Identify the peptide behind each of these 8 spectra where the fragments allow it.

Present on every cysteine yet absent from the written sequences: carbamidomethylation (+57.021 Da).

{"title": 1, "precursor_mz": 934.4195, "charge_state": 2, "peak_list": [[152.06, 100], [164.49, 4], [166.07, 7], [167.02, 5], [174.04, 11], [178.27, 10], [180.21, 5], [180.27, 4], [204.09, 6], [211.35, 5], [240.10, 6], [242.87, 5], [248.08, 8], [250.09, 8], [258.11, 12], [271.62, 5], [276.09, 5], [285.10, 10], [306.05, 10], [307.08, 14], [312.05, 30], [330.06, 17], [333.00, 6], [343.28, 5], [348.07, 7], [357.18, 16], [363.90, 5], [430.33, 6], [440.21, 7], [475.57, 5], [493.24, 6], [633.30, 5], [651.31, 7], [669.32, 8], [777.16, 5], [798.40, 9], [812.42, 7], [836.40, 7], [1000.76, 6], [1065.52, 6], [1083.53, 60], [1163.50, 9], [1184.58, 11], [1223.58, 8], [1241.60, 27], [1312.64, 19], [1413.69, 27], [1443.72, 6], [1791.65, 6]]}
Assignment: no reliable match
Precursor neutral mass: 1866.824 Da

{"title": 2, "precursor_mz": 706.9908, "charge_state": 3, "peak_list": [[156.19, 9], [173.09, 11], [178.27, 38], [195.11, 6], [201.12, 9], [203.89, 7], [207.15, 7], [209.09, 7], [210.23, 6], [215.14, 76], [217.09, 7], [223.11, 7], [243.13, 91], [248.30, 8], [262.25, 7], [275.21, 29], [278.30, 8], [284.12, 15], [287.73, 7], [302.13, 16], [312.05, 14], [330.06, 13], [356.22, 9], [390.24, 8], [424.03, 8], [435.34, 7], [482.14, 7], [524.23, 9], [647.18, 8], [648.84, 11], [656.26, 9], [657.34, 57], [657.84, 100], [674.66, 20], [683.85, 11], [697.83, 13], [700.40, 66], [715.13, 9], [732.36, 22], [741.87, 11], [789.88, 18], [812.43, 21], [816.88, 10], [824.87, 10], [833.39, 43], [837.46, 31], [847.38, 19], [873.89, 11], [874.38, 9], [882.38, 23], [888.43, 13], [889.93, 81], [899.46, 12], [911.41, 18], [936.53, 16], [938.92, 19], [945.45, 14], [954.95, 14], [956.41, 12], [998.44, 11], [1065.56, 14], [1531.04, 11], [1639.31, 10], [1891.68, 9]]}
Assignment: IELSDDS[Phospho]DVEVHPNVDKK
Chance of being right: 95%
Theoretical neutral mass: 2117.9518 Da; Precursor neutral mass: 2117.951 Da
Fragment annotation: 201.12 is int. LS, 215.14 is a2, 243.13 is b2, 275.21 is y2, 356.22 is b3, 390.24 is y3, 700.40 is y6, 732.36 is y13-H3PO4^2+, 789.88 is y14-H3PO4^2+, 833.39 is y15-H3PO4^2+, 837.46 is y7, 873.89 is b16-H3PO4^2+, 874.38 is b16-H3PO4^2+ iso1, 882.38 is y15^2+, 889.93 is y16-H3PO4^2+, 936.53 is y8, 938.92 is y16^2+, 956.41 is b9-H3PO4, 1065.56 is y9

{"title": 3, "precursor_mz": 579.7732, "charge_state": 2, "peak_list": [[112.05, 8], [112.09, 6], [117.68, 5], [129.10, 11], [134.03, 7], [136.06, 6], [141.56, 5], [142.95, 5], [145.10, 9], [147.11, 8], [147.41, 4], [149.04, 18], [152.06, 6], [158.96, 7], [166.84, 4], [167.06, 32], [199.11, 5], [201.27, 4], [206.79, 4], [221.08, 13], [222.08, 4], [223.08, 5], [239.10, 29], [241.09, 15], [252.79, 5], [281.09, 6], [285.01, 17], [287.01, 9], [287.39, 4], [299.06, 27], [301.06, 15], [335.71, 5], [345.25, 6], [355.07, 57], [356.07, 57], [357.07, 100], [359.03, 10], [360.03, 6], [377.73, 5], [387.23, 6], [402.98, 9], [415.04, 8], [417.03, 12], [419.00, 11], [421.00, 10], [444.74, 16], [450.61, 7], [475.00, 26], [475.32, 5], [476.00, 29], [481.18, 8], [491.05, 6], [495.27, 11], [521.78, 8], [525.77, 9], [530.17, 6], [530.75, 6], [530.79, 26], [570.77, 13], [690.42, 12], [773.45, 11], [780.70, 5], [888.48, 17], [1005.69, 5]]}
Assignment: ATDT[Phospho]SQLSKK
Chance of being right: 90%
Other candidates: ATDTS[Phospho]QLSKK (confidence 10%)
These differ only in where the modification sits.
Theoretical neutral mass: 1157.5329 Da; Precursor neutral mass: 1157.532 Da
Fragment annotation under the best match: 129.10 is y1-H2O, 145.10 is a2, 147.11 is y1, 387.23 is y7-H3PO4^2+, 444.74 is y8-H3PO4^2+, 475.32 is y4, 495.27 is y9-H3PO4^2+, 530.79 is prec-H3PO4^2+, 570.77 is prec-H2O^2+, 690.42 is y6, 773.45 is y7-H3PO4, 888.48 is y8-H3PO4

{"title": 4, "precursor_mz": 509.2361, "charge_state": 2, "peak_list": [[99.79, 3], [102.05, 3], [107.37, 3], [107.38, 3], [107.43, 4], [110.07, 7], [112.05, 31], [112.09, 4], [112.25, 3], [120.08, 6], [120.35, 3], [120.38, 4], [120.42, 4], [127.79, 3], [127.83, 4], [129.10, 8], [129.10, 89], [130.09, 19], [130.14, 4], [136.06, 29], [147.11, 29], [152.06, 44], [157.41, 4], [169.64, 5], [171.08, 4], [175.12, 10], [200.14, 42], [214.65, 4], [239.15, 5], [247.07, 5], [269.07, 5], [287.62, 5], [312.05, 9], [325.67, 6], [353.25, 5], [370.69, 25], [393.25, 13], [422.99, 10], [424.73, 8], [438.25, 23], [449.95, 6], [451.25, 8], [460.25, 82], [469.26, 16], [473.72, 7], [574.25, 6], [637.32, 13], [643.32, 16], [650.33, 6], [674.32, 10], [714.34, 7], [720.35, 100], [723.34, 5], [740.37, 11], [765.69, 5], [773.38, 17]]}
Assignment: AKT[Phospho]EDFVK
Chance of being right: 99%
Theoretical neutral mass: 1016.4580 Da; Precursor neutral mass: 1016.458 Da
Fragment annotation: 102.05 is immonium E, 120.08 is immonium F, 129.10 is y1-H2O, 130.09 is y1-NH3, 147.11 is y1, 200.14 is b2, 393.25 is y3, 424.73 is y7-H3PO4^2+, 473.72 is y7^2+, 637.32 is y5, 674.32 is b6-H3PO4, 720.35 is y6-H3PO4, 773.38 is b7-H3PO4

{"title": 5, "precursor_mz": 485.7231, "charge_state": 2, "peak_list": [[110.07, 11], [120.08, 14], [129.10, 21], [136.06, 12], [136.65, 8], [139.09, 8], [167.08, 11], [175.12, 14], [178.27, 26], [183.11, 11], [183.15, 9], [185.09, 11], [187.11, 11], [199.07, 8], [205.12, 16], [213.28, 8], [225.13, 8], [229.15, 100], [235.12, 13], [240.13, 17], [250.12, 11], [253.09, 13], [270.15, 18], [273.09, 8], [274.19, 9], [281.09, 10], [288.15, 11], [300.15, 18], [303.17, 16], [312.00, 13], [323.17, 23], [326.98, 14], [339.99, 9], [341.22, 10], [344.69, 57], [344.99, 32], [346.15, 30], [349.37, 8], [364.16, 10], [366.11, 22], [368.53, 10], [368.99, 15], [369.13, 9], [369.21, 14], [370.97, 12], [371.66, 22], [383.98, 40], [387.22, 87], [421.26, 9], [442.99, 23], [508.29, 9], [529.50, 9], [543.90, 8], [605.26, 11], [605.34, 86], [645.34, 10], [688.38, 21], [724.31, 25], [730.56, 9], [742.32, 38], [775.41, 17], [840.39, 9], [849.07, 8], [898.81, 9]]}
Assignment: PST[Phospho]PSFVR
Chance of being right: 98%
Theoretical neutral mass: 969.4321 Da; Precursor neutral mass: 969.432 Da
Fragment annotation: 120.08 is immonium F, 167.08 is b2-H2O, 175.12 is y1, 185.09 is b2, 274.19 is y2, 303.17 is y5^2+, 344.69 is y6-H3PO4^2+, 366.11 is b3, 421.26 is y3, 508.29 is y4, 605.34 is y5, 688.38 is y6-H3PO4, 775.41 is y7-H3PO4

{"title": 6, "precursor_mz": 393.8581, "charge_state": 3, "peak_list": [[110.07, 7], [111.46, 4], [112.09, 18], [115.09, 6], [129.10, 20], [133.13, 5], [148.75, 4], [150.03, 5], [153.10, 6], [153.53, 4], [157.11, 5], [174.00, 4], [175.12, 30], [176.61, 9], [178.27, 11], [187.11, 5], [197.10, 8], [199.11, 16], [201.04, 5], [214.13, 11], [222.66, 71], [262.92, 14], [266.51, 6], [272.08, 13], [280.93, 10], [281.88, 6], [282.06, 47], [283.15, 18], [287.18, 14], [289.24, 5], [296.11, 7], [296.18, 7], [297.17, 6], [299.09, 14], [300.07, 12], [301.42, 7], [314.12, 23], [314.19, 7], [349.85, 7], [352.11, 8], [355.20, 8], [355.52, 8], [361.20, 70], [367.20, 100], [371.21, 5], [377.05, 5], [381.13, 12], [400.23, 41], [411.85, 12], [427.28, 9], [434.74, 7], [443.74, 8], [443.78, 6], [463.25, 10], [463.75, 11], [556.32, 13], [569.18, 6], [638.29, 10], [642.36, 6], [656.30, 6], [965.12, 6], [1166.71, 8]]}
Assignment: GRS[Phospho]PEEIRR
Chance of being right: 99%
Theoretical neutral mass: 1178.5557 Da; Precursor neutral mass: 1178.552 Da
Fragment annotation: 112.09 is immonium R-NH3, 157.11 is y1-H2O, 175.12 is y1, 197.10 is b2-NH3, 214.13 is b2, 222.66 is y3^2+, 283.15 is b3-H3PO4, 287.18 is y4^2+, 314.19 is y2-NH3, 361.20 is prec-H3PO4^3+, 381.13 is b3, 400.23 is y6^2+, 427.28 is y3-NH3, 434.74 is y7-H3PO4^2+, 556.32 is y4-NH3, 638.29 is b6-H3PO4

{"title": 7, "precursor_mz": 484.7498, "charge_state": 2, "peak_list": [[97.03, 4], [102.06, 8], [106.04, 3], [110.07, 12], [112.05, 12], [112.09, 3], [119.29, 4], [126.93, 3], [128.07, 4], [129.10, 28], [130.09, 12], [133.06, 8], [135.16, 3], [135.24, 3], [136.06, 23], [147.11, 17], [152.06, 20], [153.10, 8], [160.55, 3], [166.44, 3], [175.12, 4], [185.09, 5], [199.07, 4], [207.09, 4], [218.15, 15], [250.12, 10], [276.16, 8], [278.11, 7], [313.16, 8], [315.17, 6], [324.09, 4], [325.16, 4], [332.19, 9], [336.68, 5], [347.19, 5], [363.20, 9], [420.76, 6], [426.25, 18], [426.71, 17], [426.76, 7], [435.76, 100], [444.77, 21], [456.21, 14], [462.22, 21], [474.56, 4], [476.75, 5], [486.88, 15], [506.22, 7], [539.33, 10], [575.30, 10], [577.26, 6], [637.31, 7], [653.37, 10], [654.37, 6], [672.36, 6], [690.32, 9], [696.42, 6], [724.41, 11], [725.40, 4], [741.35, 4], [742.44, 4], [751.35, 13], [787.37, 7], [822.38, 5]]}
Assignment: RS[Phospho]SLLNAK
Chance of being right: 50%
Other candidates: RSS[Phospho]LLNAK (confidence 45%)
These differ only in where the modification sits.
Precursor neutral mass: 967.485 Da
Fragment annotation under the best match: 112.09 is immonium R-NH3, 129.10 is y1-H2O, 130.09 is y1-NH3, 147.11 is y1, 218.15 is y2, 313.16 is b3-H3PO4, 315.17 is y3-NH3, 332.19 is y3, 426.25 is b4-H3PO4, 435.76 is prec-H3PO4^2+, 539.33 is b5-H3PO4, 637.31 is b5, 653.37 is b6-H3PO4, 654.37 is b6-H3PO4 iso1, 724.41 is b7-H3PO4, 751.35 is b6, 822.38 is b7

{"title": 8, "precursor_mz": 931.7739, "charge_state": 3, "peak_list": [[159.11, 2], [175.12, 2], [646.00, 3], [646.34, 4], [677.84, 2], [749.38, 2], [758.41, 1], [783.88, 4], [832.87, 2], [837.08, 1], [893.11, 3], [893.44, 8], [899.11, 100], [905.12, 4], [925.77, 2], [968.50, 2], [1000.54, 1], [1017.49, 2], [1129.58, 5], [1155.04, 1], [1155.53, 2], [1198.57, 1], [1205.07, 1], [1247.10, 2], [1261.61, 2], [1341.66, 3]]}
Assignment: not identified
Precursor neutral mass: 2792.300 Da

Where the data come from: Organisms in this study: Saccharomyces cerevisiae and Homo sapiens. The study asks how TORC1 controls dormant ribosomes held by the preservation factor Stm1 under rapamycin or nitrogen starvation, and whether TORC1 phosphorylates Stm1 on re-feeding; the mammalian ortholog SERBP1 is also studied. For these measurements the instrument was Orbitrap Fusion Lumos.